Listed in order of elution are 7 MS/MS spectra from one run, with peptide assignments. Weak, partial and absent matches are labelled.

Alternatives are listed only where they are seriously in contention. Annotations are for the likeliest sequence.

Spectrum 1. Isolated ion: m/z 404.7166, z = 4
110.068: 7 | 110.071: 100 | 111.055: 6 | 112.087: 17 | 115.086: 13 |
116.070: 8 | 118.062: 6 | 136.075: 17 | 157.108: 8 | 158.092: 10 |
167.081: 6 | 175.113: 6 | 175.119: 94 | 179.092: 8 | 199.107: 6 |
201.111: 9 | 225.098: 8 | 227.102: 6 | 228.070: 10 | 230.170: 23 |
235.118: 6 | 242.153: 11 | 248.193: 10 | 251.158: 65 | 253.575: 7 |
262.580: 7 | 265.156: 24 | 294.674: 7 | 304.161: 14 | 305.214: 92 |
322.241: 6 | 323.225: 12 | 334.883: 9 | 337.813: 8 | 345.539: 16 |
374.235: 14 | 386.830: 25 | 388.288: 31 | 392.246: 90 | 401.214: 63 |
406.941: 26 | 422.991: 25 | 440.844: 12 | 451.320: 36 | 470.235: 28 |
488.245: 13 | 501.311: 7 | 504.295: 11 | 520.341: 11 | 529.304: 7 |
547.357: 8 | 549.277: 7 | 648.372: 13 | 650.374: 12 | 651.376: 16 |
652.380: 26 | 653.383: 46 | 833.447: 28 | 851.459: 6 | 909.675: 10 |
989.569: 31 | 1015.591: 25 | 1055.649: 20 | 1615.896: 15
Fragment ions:
y1 +R: 175.119
y2 +E: 304.161
y3 +P: 401.214
y3^2: 201.111
y4 +S: 488.245
b1 +(tmtpro)-S: 392.246
b2 +H: 529.304
b2^2: 265.156
y1-H2O: 157.108
y1-NH3: 158.092
y4-H2O: 470.235
y6-H3PO4: 989.569
a2: 501.311
Imm-H: 110.071
Imm-R-NH3: 112.087
tag ion: 305.214
Call: (tmtpro)-SHS(ph)K(tmtpro)SPER
Assignment confidence: 50%
Other possibilities: (tmtpro)-SHSK(tmtpro)S(ph)PER, 45%
The peaks do not settle the modification site.

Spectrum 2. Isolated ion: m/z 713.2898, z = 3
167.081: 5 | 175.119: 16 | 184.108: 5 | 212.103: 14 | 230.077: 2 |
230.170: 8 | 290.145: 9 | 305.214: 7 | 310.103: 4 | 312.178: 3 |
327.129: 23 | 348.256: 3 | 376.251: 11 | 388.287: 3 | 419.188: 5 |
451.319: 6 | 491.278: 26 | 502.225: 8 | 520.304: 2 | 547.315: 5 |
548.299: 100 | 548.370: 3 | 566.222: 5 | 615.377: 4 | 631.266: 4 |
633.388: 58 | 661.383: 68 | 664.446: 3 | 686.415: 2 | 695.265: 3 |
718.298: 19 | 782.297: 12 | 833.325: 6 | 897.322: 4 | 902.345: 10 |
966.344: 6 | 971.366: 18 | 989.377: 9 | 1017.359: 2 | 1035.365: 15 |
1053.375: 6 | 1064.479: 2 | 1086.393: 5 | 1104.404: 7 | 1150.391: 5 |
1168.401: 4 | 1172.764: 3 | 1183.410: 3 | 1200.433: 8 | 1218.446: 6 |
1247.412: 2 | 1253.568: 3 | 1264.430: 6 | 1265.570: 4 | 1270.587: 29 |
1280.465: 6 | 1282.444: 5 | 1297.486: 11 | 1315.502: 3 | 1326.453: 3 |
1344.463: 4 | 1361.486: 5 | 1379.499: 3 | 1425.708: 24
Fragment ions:
y1 +R: 175.119
y2 +D: 290.145
y3 +E: 419.188
y4 +M(ox): 566.222
y5 +E: 695.265
y6 +S: 782.297
y7 +D: 897.322
b1 +(tmtpro)-A: 376.251
b2 +D: 491.278
b3 +G: 548.299
b4 +I: 661.383
y4-CH4SO: 502.225
y5-CH4SO: 631.266
y6-CH4SO: 718.298
y7-CH4SO: 833.325
y8-H3PO4: 966.344
y9-H3PO4: 1053.375
y10-H3PO4: 1168.401
y11-H3PO4: 1282.444
y12-H3PO4: 1379.499
a1: 348.256
a3: 520.304
a4: 633.388
int. PN-CO: 184.108
int. PN: 212.103
int. ND: 230.077
int. PND: 327.129
tag ion: 305.214
Call: (tmtpro)-ADGIPNDSS(ph)DSEM(ox)EDR
Assignment confidence: 75%
Other possibilities: (tmtpro)-ADGIPNDS(ph)SDSEM(ox)EDR, 25%
The peaks do not settle the modification site.

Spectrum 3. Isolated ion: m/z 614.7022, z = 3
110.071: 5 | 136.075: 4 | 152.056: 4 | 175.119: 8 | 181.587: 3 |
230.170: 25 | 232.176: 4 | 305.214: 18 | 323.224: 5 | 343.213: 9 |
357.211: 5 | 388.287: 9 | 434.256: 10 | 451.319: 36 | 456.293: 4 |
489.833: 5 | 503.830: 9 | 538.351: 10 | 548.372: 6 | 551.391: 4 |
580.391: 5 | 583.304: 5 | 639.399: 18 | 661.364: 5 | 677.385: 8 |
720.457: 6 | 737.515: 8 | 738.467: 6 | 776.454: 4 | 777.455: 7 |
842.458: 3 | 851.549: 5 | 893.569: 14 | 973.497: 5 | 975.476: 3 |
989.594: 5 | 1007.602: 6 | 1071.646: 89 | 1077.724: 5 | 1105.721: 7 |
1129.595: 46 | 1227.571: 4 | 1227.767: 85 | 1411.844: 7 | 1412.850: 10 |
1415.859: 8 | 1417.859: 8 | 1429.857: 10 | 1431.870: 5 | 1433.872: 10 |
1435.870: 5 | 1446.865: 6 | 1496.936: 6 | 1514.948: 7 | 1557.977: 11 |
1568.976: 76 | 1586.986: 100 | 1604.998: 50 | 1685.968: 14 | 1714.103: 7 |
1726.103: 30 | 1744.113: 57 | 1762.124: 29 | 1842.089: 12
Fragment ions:
y1 +K(tmtpro): 451.319
y2 +S: 538.351
y3 +T: 639.399
y4 +V: 738.467
y5 +L: 851.549
b1 +(tmtpro)-K(tmtpro): 737.515
y4-H2O: 720.457
y7-H3PO4: 1007.602
b3-H3PO4: 893.569
b4-H3PO4^2: 503.830
b5-H3PO4: 1105.721
precursor: 1842.089
tag ion: 305.214
Call: (tmtpro)-K(tmtpro)SS(ph)LVTSK(tmtpro)
Assignment confidence: 65%
Other possibilities: (tmtpro)-K(tmtpro)S(ph)SLVTSK(tmtpro), 25%
The peaks do not settle the modification site.

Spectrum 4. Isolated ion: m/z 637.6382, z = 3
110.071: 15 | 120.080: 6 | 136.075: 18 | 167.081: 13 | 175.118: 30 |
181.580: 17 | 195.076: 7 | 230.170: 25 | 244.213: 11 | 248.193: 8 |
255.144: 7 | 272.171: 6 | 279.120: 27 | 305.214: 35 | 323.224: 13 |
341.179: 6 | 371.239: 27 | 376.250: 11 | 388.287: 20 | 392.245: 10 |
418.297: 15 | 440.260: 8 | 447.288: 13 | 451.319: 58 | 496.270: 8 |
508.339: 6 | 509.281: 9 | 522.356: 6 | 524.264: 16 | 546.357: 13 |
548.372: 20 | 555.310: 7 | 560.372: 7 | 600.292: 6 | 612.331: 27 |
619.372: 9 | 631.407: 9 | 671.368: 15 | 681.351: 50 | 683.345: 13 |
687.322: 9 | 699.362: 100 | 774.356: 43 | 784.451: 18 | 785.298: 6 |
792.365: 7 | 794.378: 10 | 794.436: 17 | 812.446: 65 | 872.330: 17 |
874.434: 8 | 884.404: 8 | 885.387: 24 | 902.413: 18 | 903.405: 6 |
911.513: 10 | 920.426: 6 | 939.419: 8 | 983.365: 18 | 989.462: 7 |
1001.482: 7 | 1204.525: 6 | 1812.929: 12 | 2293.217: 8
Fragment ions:
y1 +R: 175.118
y3 +PV: 371.239
y6 +SC(cam)S(ph): 785.298
y7 +S: 872.330
b1 +(tmtpro)-S: 392.245
b2 +Y: 555.310
b3 +G: 612.331
b4 +S: 699.362
b5 +L: 812.446
b6 +V: 911.513
y4-H3PO4: 440.260
y5-H3PO4: 600.292
y6-H3PO4: 687.322
y7-H3PO4: 774.356
y8-H3PO4: 902.413
y8-NH3: 983.365
y9-H3PO4: 1001.482
b4-H2O: 681.351
b5-H2O: 794.436
a4: 671.368
a5: 784.451
Imm-Y: 136.075
tag ion: 305.214
Call: (tmtpro)-SYGSLVQSSC(cam)S(ph)PVR
Assignment confidence: 98%
Calculated mass: 1909.8930 Da
Backbone bonds with an ion: 10 of 13

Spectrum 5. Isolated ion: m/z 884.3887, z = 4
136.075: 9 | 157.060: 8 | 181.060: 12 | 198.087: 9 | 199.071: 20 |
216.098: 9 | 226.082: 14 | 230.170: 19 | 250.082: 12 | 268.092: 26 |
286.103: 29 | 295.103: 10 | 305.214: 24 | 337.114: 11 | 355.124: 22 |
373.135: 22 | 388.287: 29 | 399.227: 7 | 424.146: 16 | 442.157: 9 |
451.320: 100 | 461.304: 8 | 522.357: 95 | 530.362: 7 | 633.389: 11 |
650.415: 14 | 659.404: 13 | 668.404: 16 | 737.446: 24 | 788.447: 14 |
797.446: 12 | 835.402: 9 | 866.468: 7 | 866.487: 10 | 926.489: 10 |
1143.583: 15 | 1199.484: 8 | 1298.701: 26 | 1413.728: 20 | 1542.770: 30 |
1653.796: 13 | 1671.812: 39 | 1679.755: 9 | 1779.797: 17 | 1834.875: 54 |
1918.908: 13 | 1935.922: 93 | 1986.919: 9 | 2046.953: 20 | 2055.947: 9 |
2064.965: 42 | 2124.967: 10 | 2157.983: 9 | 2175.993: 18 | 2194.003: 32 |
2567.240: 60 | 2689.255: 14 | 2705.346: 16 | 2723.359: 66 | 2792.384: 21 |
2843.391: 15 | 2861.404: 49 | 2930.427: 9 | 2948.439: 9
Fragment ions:
y1 +K(tmtpro): 451.320
y2 +A: 522.357
y3 +Q: 650.415
y4 +S: 737.446
y5 +E: 866.487
y8 +REF: 1298.701
y9 +D: 1413.728
y10 +E: 1542.770
y11 +E: 1671.812
y12 +Y: 1834.875
y13 +T: 1935.922
y14 +E: 2064.965
y15 +E: 2194.003
y17 +PK(tmtpro): 2723.359
y3-NH3: 633.389
y11-H2O: 1653.796
y13-NH3: 1918.908
y14-H2O: 2046.953
y15-H2O: 2175.993
y17-H2O: 2705.346
y18-H3PO4: 2792.384
b2-H3PO4: 199.071
b3-H3PO4: 286.103
b4-H3PO4: 373.135
int. SQ-H2O: 198.087
int. SQ: 216.098
int. PK(tmtpro): 530.362
int. PK(tmtpro)E: 659.404
int. PK(tmtpro)EE: 788.447
Imm-Y: 136.075
tag ion: 305.214
Call: (ac)-S(ph)SSSSSS(ph)PK(tmtpro)EETYEEDREFESQAK(tmtpro)
Assignment confidence: 30%
Other possibilities: (ac)-SS(ph)SSSSS(ph)PK(tmtpro)EETYEEDREFESQAK(tmtpro), 20%; (ac)-SSS(ph)SSSS(ph)PK(tmtpro)EETYEEDREFESQAK(tmtpro), 10%; (ac)-S(ph)SSSSS(ph)SPK(tmtpro)EETYEEDREFESQAK(tmtpro), 5%
The peaks do not settle the modification site.

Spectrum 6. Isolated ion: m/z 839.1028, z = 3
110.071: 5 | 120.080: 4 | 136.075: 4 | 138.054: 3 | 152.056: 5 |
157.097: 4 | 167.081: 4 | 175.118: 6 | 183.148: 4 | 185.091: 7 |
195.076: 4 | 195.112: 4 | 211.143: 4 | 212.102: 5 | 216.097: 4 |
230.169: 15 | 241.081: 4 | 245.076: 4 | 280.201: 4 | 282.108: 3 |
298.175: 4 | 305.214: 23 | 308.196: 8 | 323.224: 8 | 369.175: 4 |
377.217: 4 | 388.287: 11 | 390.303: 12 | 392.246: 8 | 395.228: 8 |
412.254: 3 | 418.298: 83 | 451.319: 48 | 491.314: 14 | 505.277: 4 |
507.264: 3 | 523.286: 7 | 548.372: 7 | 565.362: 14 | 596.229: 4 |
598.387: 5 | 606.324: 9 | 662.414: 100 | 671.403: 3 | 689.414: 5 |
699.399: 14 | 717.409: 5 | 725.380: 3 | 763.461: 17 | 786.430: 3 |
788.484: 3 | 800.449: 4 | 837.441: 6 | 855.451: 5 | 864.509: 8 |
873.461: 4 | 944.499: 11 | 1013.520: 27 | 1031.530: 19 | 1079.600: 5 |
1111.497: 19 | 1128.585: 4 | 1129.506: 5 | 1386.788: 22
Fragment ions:
y1 +K(tmtpro): 451.319
y2 +N: 565.362
y3 +P: 662.414
y4 +T: 763.461
y5 +T: 864.509
y7 +SQ: 1079.600
y10 +PPL: 1386.788
b1 +(tmtpro)-L: 418.298
b4 +PSD: 717.409
b8: 1129.506
b4-H2O: 699.399
b5-H3PO4: 786.430
b6-H3PO4: 873.461
b7-H3PO4: 944.499
b8-H3PO4: 1031.530
b8-H2O: 1111.497
b9-H3PO4: 1128.585
a1: 390.303
a4: 689.414
int. PS-CO: 157.097
int. PS-H2O: 167.081
int. PL-CO: 183.148
int. PS: 185.091
int. PP: 195.112
int. PL: 211.143
int. PN: 212.102
int. SQ: 216.097
int. PLS: 298.175
int. PPL: 308.196
int. SPPL: 395.228
int. PPLSQ: 523.286
tag ion: 305.214
Call: (tmtpro)-LPSDS(ph)SASPPLSQTTPNK(tmtpro)
Assignment confidence: 55%
Other possibilities: (tmtpro)-LPSDSS(ph)ASPPLSQTTPNK(tmtpro), 40%
The peaks do not settle the modification site.

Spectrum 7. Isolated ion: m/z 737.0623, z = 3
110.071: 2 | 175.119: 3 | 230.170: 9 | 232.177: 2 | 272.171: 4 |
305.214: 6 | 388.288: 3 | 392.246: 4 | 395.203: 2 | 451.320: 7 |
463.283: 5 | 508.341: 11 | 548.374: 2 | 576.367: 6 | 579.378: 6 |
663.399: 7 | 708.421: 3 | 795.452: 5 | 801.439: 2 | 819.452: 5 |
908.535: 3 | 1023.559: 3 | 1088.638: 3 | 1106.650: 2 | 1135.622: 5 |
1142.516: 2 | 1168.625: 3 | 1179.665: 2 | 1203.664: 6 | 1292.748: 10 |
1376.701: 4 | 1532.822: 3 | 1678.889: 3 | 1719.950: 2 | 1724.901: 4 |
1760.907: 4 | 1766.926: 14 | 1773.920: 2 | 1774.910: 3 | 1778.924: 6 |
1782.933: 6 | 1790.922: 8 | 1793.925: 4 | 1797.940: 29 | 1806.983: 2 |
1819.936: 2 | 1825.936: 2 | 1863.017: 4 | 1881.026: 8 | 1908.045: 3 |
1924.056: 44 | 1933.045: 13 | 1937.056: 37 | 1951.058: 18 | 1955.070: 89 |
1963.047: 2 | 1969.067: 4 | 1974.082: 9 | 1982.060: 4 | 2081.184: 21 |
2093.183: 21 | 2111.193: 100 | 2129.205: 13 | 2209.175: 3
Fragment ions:
y1 +K(tmtpro): 451.320
y2 +G: 508.341
y3 +A: 579.378
y4 +E: 708.421
y5 +S: 795.452
y6 +L: 908.535
y7 +D: 1023.559
y8 +R: 1179.665
y9 +L: 1292.748
b1 +(tmtpro)-S: 392.246
b2 +A: 463.283
b3 +L: 576.367
b4 +S: 663.399
y14-H3PO4: 1719.950
b6-H3PO4: 819.452
b8-H3PO4: 1088.638
b9-H3PO4: 1203.664
b12-H3PO4: 1532.822
a3: 548.374
precursor: 2209.175
tag ion: 305.214
Call: (tmtpro)-SALSSS(ph)LRDLSEAGK(tmtpro)
Assignment confidence: 50%
Other possibilities: (tmtpro)-SALSS(ph)SLRDLSEAGK(tmtpro), 45%
The peaks do not settle the modification site.

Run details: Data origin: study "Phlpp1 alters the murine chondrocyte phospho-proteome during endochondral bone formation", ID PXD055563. The sample material stems from Mus musculus. The sample: material: chondrocytes; extract: phosphopeptide enriched (Fe-NTA); fraction: 11. The peptides result from digestion with trypsin. Mass spectrometer: Orbitrap Fusion Lumos.